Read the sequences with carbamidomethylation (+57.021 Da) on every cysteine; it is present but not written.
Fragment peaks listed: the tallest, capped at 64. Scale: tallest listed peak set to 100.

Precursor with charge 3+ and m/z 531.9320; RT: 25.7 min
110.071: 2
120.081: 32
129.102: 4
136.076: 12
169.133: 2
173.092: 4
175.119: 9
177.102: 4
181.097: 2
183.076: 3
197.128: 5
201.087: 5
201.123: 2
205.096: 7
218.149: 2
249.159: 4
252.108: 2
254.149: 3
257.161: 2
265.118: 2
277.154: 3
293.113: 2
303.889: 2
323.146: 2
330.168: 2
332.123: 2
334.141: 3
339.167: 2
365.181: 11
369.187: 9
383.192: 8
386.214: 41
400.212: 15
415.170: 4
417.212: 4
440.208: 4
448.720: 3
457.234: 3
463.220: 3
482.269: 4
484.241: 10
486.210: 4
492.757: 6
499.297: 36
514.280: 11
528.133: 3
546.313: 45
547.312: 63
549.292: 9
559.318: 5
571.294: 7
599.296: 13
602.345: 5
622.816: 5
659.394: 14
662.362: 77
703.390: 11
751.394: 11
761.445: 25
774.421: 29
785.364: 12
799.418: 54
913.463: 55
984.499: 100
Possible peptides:
* FGEYLANHYIPNR (0.99)
Mods: none
Theoretical neutral mass: 1592.7736 Da
Backbone bonds with an ion: 10 of 12
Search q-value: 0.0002
Source protein: ACT domain-containing protein (PPAR00522_LOCUS12570, A0A7S0V0Y4)
Protein positions: 637-649
Neutral mass: 1592.774 Da
Residues the ladder does not order: F1-G2, P11-N12
Peak assignments:
- imm(H), 110.071
- imm(F), 120.081
- imm(Y), 136.076
- y1+, 175.119
- a2+, 177.102
- b2+, 205.096
- int. YL-CO, 249.159
- int. NH, 252.108
- int. EY-CO, 265.118
- int. YL, 277.154
- int. EY, 293.113
- int. ANH, 323.146
- b3+, 334.141
- y3-NH3+, 369.187
- y3+, 386.214
- y6++, 400.212
- int. NHY, 415.170
- y7-NH3++, 448.720
- y7++, 457.234
- int. GEYL, 463.220
- y4-NH3+, 482.269
- y8-NH3++, 484.241
- int. ANHY, 486.210
- y8++, 492.757
- y4+, 499.297
- y9++, 549.292
- y5+, 662.362
- y6+, 799.418
- y7+, 913.463
- y8+, 984.499

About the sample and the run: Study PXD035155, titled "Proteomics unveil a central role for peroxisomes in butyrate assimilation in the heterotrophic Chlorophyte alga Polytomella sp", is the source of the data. The analysed material came from Polytomella sp. SAG 198.80. Conditions of this sample: strain: SAG 198.80; material: cells; medium: HAP medium with acetate (1 gC/L); time: exponential growth phase. Proteolytic enzyme: trypsin. Analysis was carried out on Q Exactive HF.